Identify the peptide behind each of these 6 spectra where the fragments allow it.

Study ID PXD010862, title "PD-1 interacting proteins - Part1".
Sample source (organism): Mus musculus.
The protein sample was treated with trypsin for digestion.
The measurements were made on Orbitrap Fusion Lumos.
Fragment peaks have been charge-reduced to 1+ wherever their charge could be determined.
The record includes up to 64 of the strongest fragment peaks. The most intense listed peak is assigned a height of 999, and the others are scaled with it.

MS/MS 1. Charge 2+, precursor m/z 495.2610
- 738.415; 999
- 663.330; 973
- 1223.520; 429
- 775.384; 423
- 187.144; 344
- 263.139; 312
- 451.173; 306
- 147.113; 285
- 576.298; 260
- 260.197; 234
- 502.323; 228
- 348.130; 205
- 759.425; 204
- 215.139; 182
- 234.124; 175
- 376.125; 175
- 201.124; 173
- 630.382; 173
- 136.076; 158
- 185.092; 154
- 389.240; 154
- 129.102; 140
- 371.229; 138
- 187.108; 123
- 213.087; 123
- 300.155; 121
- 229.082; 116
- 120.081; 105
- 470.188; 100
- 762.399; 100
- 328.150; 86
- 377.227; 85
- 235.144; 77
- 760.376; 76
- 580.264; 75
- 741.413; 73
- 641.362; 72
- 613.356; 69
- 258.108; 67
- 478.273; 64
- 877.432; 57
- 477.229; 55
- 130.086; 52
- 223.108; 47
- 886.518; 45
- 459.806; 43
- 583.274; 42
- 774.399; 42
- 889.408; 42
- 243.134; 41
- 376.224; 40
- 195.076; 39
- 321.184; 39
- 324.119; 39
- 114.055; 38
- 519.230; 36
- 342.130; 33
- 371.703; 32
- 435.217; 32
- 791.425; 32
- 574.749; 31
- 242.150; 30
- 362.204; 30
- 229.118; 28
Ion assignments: y1 at 147.113, y2 at 260.197, y3 at 389.240, y4 at 502.323, y5 at 630.382, y6 at 759.425, y1-H2O at 129.102, y1-NH3 at 130.086, y3-H2O at 371.229, y5-NH3 at 613.356, y6-H2O at 741.413, y6-NH3^2 at 371.703, b2-H2O at 213.087, b3-H2O at 342.130, b4-H2O at 470.188, b5-H2O at 583.274
Candidates, best first:
  ETEQLEIK, probability 0.99
Calculated mass: 988.5077 Da
Backbone bonds with an ion: 6 of 7

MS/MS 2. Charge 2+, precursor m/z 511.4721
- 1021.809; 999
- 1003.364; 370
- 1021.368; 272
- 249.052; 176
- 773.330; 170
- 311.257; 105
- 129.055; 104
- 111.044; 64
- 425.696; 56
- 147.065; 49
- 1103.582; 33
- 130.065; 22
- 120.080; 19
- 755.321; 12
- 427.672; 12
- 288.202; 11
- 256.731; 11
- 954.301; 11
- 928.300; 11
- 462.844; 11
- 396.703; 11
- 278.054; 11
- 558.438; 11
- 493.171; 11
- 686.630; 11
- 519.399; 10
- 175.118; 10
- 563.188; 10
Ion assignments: none made
Candidates, best first: unassigned

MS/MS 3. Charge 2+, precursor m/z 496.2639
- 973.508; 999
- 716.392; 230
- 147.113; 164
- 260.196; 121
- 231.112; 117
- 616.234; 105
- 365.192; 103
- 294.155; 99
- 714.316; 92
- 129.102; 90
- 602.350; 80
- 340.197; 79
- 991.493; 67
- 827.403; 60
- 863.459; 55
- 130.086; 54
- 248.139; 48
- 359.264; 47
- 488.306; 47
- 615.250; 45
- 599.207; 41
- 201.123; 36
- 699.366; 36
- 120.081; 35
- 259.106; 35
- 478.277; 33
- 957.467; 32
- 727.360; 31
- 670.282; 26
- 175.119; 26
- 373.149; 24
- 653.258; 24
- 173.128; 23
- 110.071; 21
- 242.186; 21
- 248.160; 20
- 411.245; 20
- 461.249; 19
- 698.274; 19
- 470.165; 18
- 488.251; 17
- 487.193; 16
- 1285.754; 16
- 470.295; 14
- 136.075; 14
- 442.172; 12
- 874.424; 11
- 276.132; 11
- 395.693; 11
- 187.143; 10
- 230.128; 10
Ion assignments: y1 at 147.113, y2 at 260.196, y3 at 359.264, y4 at 488.306, y5 at 602.350, y6 at 716.392, y7 at 863.459, b2 at 276.132, y1-H2O at 129.102, y1-NH3 at 130.086, y2-H2O at 242.186, y4-H2O at 470.295, y6-NH3 at 699.366, b2-NH3 at 259.106, b3-NH3 at 373.149, b4-NH3 at 487.193, b5-H2O at 615.250, b5-NH3 at 616.234, b6-H2O at 714.316, b7-H2O at 827.403, a2 at 248.139, immonium F at 120.081
Candidates, best first:
  QFNNEVLK, probability 0.99
Calculated mass: 990.5134 Da
Backbone bonds with an ion: 7 of 7

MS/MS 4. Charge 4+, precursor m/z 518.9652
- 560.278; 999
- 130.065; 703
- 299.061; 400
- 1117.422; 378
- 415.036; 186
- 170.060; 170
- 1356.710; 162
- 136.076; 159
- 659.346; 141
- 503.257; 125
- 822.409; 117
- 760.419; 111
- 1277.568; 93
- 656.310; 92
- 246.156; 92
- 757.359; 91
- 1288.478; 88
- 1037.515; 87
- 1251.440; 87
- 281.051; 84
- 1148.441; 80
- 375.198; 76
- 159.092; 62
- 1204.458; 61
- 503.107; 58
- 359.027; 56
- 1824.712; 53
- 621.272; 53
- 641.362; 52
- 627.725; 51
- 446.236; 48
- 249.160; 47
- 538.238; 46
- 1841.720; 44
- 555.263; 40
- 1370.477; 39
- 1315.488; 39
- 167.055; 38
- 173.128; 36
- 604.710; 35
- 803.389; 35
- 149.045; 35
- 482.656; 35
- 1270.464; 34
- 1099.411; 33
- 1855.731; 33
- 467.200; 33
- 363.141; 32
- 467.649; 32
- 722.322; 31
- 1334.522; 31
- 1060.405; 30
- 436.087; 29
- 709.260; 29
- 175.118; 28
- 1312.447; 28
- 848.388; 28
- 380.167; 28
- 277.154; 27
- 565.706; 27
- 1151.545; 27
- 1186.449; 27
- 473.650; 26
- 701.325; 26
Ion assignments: none made
Candidates, best first: unidentified

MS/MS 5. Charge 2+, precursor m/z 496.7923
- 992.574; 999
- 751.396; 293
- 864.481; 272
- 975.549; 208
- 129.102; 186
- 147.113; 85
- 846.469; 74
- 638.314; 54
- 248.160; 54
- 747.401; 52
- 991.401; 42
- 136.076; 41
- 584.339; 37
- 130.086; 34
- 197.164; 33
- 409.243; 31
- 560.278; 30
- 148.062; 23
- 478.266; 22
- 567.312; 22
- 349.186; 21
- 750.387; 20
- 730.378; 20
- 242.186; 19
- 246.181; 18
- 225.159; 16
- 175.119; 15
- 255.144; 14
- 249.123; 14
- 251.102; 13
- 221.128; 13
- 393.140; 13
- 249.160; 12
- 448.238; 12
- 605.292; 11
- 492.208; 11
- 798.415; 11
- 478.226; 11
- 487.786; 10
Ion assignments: y1 at 147.113, y3 at 409.243, y6 at 638.314, y7 at 751.396, y8 at 864.481, b2 at 242.186, b6 at 584.339, b8 at 846.469, y1-H2O at 129.102, y1-NH3 at 130.086, b2-NH3 at 225.159, b6-NH3 at 567.312, precursor-H2O^2 at 487.786, precursor at 992.574, immonium Y at 136.076
Candidates, best first:
  KIIGGDVYK, probability 0.60
  KIIGGVDYK, probability 0.15
Two adjacent residues could be the other way round.

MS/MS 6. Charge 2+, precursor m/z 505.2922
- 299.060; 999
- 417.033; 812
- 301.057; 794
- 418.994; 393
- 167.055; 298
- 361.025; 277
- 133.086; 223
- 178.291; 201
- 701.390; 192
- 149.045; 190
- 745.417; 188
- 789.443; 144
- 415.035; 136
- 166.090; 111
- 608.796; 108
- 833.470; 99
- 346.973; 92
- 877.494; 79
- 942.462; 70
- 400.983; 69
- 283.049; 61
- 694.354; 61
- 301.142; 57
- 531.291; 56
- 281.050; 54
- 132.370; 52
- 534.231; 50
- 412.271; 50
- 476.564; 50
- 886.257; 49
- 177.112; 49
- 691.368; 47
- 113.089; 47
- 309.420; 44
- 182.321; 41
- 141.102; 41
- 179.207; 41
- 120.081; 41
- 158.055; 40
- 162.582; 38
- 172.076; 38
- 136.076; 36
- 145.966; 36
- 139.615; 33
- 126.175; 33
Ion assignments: none made
Candidates, best first: no reliable match